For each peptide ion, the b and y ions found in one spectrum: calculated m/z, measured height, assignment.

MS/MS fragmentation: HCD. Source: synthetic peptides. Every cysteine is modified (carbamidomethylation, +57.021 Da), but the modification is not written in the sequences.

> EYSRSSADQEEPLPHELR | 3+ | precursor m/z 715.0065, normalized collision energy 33
1492.66 <20> [b_13]
1282.52 <194> [b_11]
1153.48 <184> [b_10]
1119.58 <31> [y_9]
1024.43 <173> [b_9]
990.54 <102> [y_8]
896.37 <347> [b_8]
861.49 <847> [y_7]
781.35 <102> [b_7]
764.44 <82> [y_6]
651.36 <1000> [y_5]
577.24 <41> [b_10++]
554.30 <92> [y_4]
512.72 <31> [b_9++]
431.25 <122> [y_7++]
417.25 <92> [y_3]
326.18 <398> [y_5++]
293.11 <31> [b_2]
288.20 <122> [y_2]
277.66 <82> [y_4++]
175.12 <163> [y_1]

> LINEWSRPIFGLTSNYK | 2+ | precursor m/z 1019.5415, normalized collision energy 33
1728.91 <211> [b_15]
1426.78 <263> [b_12]
1382.74 <171> [y_12]
1313.70 <329> [b_11]
1139.61 <171> [y_10]
1109.61 <290> [b_9]
899.47 <408> [b_7]
782.40 <211> [y_7]
657.35 <158> [b_11++]
612.30 <447> [y_5]
511.25 <408> [y_4]
470.26 <158> [b_4]
424.22 <382> [y_3]
341.22 <355> [b_3]
310.18 <1000> [y_2]
227.18 <329> [b_2]
147.11 <605> [y_1]

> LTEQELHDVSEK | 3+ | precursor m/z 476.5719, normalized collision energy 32
1213.57 <10> [y_10]
1084.53 <180> [y_9]
956.47 <420> [y_8]
827.43 <450> [y_7]
714.34 <850> [y_6]
657.81 <1000> [y_11++]
641.30 <10> [b_11++]
607.29 <510> [y_10++]
601.28 <60> [b_5]
577.28 <620> [y_5]
542.77 <310> [y_9++]
483.73 <10> [b_8++]
478.74 <90> [y_8++]
472.24 <30> [b_4]
462.26 <490> [y_4]
414.22 <180> [y_7++]
363.19 <510> [y_3]
357.67 <270> [y_6++]
276.16 <160> [y_2]
215.14 <400> [b_2]
147.11 <510> [y_1]

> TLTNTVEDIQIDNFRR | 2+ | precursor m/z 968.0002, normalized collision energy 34
1760.88 <40> [b_15]
1404.72 <60> [y_11]
1305.65 <70> [y_10]
1176.61 <60> [y_9]
1061.59 <300> [y_8]
987.50 <30> [b_9]
948.50 <50> [y_7]
917.48 <60> [y_15++]
874.42 <110> [b_8]
860.93 <230> [y_14++]
820.44 <50> [y_6]
810.41 <150> [y_13++]
759.39 <30> [b_7]
753.39 <130> [y_12++]
707.36 <90> [y_5]
702.87 <60> [y_11++]
653.33 <70> [y_10++]
630.35 <30> [b_6]
592.33 <680> [y_4]
588.81 <260> [y_9++]
531.30 <1000> [y_8++]
478.29 <30> [y_3]
430.23 <40> [b_4]
316.19 <50> [b_3]
215.14 <300> [b_2]
175.12 <460> [y_1]

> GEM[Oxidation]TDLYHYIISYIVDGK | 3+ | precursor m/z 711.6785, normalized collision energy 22
1239.54 <106> [b_10]
1007.58 <106> [y_9]
973.98 <1000> [y_16++]
900.46 <745> [y_15++]
894.49 <447> [y_8]
858.40 <64> [b_14++]
849.94 <277> [y_14++]
792.43 <149> [y_13++]
781.41 <447> [y_7]
735.89 <170> [y_12++]
694.38 <351> [y_6]
676.81 <245> [b_11++]
620.27 <202> [b_10++]
563.73 <128> [b_9++]
531.31 <149> [y_5]
418.23 <106> [y_4]
334.11 <192> [b_3]
319.16 <96> [y_3]
204.13 <96> [y_2]
187.07 <330> [b_2]
147.11 <96> [y_1]

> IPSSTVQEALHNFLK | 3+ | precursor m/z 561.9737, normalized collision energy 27
1099.59 <68> [y_9]
971.53 <68> [y_8]
842.49 <68> [y_7]
785.91 <1000> [y_14++]
771.45 <68> [y_6]
737.39 <750> [y_13++]
713.38 <68> [b_7]
712.86 <68> [b_13++]
693.87 <250> [y_12++]
658.37 <136> [y_5]
650.36 <68> [y_11++]
599.83 <45> [y_10++]
550.30 <45> [y_9++]
521.31 <68> [y_4]
486.26 <23> [b_5]
407.27 <23> [y_3]
386.23 <23> [y_6++]
329.69 <45> [y_5++]
260.20 <45> [y_2]
211.14 <114> [b_2]
147.11 <91> [y_1]

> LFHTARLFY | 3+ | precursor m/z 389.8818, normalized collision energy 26
907.48 <20> [y_7]
839.49 <120> [b_7]
770.42 <650> [y_6]
726.40 <140> [b_6]
669.37 <140> [y_5]
598.33 <60> [y_4]
527.78 <1000> [y_8++]
499.27 <10> [b_4]
493.78 <280> [b_8++]
454.24 <380> [y_7++]
420.25 <390> [b_7++]
398.22 <90> [b_3]
385.71 <10> [y_6++]
363.71 <580> [b_6++]
329.15 <60> [y_2]
261.16 <40> [b_2]
199.61 <20> [b_3++]
182.08 <420> [y_1]

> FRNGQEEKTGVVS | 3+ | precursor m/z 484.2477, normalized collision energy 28
1090.53 <10> [b_9]
989.48 <70> [b_8]
861.38 <230> [b_7]
848.44 <20> [y_8]
732.34 <130> [b_6]
719.39 <30> [y_7]
673.35 <300> [b_12++]
623.81 <1000> [b_11++]
603.30 <130> [b_5]
590.35 <20> [y_6]
574.28 <180> [y_11++]
545.77 <60> [b_9++]
495.24 <50> [b_8++]
475.24 <70> [b_4]
418.22 <20> [b_3]
304.18 <60> [b_2]
302.15 <20> [b_5++]
205.12 <120> [y_2]
106.05 <520> [y_1]

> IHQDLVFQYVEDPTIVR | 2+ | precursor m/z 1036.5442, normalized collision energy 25
1821.94 <460> [y_15]
1693.88 <260> [y_14]
1487.72 <520> [b_12]
1465.77 <270> [y_12]
1366.70 <920> [y_11]
1243.65 <240> [b_10]
1219.63 <320> [y_10]
1144.58 <240> [b_9]
1091.57 <520> [y_9]
981.52 <400> [b_8]
980.00 <350> [y_16++]
928.51 <310> [y_8]
853.46 <260> [b_7]
829.44 <140> [y_7]
733.39 <170> [y_12++]
706.39 <800> [b_6]
700.40 <280> [y_6]
607.32 <390> [b_5]
585.37 <1000> [y_5]
494.24 <240> [b_4]
379.21 <220> [b_3]
251.15 <530> [b_2]
175.12 <180> [y_1]

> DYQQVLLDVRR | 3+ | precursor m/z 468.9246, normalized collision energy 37
870.55 <30> [y_7]
771.48 <80> [y_6]
658.40 <90> [y_5]
563.84 <270> [y_9++]
545.32 <110> [y_4]
499.81 <320> [y_8++]
435.78 <380> [y_7++]
430.29 <280> [y_3]
407.16 <40> [b_3]
386.25 <390> [y_6++]
331.22 <30> [y_2]
329.70 <140> [y_5++]
279.10 <120> [b_2]
273.16 <80> [y_4++]
215.65 <1000> [y_3++]
175.12 <590> [y_1]

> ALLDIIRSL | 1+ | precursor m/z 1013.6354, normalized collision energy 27
942.60 <10> [y_8]
882.54 <120> [b_8]
829.51 <10> [y_7]
795.51 <300> [b_7]
716.43 <50> [y_6]
639.41 <80> [b_6]
601.40 <1000> [y_5]
526.32 <220> [b_5]
488.32 <60> [y_4]
413.24 <170> [b_4]
375.24 <50> [y_3]
298.21 <10> [b_3]
185.13 <20> [b_2]